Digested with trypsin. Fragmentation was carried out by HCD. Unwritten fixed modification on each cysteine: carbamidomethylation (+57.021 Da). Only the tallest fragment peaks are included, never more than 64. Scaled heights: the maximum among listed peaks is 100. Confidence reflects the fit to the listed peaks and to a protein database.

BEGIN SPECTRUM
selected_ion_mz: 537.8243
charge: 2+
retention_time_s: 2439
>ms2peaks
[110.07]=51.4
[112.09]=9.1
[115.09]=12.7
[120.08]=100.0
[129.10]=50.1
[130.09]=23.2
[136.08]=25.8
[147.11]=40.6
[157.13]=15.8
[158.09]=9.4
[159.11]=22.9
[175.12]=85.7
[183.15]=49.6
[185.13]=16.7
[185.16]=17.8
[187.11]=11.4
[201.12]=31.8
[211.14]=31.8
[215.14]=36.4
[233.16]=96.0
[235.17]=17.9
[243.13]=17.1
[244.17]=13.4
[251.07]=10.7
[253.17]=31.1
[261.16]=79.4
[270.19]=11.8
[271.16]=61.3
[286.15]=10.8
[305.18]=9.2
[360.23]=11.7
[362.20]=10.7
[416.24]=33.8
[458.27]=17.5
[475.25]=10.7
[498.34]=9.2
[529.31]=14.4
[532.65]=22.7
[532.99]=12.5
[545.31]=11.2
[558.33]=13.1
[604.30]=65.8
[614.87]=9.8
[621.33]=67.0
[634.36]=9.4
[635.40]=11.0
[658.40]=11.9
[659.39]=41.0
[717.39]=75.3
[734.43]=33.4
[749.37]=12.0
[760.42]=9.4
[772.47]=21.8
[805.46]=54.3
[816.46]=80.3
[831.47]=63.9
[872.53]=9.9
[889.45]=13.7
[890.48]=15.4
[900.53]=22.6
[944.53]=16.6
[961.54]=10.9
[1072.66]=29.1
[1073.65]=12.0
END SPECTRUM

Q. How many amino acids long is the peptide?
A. The peptide is 8 residues long.

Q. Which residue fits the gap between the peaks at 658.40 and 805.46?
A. Gap of 147.06 observed, consistent with residue mass 147.07 for phenylalanine (F).

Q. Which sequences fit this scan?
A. IRFLEIQR
Assignment confidence: 99%

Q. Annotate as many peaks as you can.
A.
120.08 immonium F
175.12 y1
805.46 y6
659.39 b5
253.17 b2-NH3
900.53 b7
772.47 b6
944.53 y7-NH3
529.31 precursor-NH3^2
658.40 y5
270.19 b2
545.31 y4
286.15 y2-NH3
158.09 y1-NH3
112.09 immonium R-NH3